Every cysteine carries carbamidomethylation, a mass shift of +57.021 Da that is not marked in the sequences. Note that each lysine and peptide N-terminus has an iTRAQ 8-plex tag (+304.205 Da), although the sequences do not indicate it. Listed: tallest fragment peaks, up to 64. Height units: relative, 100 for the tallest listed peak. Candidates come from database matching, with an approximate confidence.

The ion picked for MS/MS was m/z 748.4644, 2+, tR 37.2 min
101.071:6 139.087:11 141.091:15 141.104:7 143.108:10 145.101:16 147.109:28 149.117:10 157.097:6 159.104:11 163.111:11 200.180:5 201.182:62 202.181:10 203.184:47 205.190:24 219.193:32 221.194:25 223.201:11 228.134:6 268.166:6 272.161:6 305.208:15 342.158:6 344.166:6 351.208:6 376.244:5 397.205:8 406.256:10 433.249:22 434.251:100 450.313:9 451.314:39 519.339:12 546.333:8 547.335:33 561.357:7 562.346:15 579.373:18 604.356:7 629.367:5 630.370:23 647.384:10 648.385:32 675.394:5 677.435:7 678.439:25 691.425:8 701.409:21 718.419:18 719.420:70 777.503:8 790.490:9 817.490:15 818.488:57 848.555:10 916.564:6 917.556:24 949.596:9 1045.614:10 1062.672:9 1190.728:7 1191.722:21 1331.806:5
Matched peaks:
  451.314 y1+ +K
  579.373 y2+ +Q
  678.439 y3+ +V
  777.503 y4+ +V
  848.555 y5+ +A
  949.596 y6+ +T
  1062.672 y7+ +L
  434.251 b1+ +E
  547.335 b2+ +L
  648.385 b3+ +T
  719.420 b4+ +A
  818.488 b5+ +V
  917.556 b6+ +V
  1045.614 b7+ +Q
  562.346 y2-NH3+
  630.370 b3-H2O+
  701.409 b4-H2O+
  406.256 a1+
  519.339 a2+
  691.425 a4+
  790.490 a5+
  228.134 internal VQ
  272.161 internal TAV
  101.071 imm. Q
  305.208 tag ion
Sequences that fit:
#1 ELTAVVQK (0.99)
Elemental formula: C53[13C]14H118N16[15N]2O19
Calculated mass: 1494.9231 Da
Matched intensity: 52%
Order not fixed by the main ion series: none

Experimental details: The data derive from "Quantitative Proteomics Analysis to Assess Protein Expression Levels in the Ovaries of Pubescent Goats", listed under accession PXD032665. The sample derives from Capra hircus. Enzyme: trypsin. Tandem mass spectra were obtained on Q Exactive HF.